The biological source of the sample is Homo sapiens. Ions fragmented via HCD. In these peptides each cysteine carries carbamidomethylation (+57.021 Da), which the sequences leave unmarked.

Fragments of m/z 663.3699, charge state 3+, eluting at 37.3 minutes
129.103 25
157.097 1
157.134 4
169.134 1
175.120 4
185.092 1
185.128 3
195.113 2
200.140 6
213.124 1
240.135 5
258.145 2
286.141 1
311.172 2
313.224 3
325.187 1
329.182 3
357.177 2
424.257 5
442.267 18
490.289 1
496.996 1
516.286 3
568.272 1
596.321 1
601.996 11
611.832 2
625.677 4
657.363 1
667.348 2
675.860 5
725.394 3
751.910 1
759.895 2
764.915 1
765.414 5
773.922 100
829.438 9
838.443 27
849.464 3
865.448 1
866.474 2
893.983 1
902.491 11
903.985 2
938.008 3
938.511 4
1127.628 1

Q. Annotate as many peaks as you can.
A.
175.120: y1
490.289: y8 2+
611.832: y10 2+
675.860: y11 2+
725.394: y12 2+
773.922: y13 2+
838.443: y14 2+
902.491: y15 2+
601.996: y15 3+
938.008: y16 2+
625.677: y16 3+
185.128: b2
313.224: b3
442.267: b4
829.438: b15 2+
849.464: y7-NH3
667.348: y11-NH3 2+
764.915: y13-H2O 2+
765.414: y13-NH3 2+
893.983: y15-NH3 2+
424.257: b4-H2O
213.124: b4-NH3 2+
596.321: b11-H2O 2+
157.134: a2
657.363: prec-H2O 3+
200.140: internal-AK
240.135: internal-KE-H2O
258.145: internal-KE
311.172: internal-AKE-H2O
325.187: internal-PVQ
329.182: internal-AKE
357.177: internal-NEI
568.272: internal-PVQNE
938.511: y16 2+ isotope

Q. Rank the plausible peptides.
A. LAKEPVQNEISATYIRR [firm]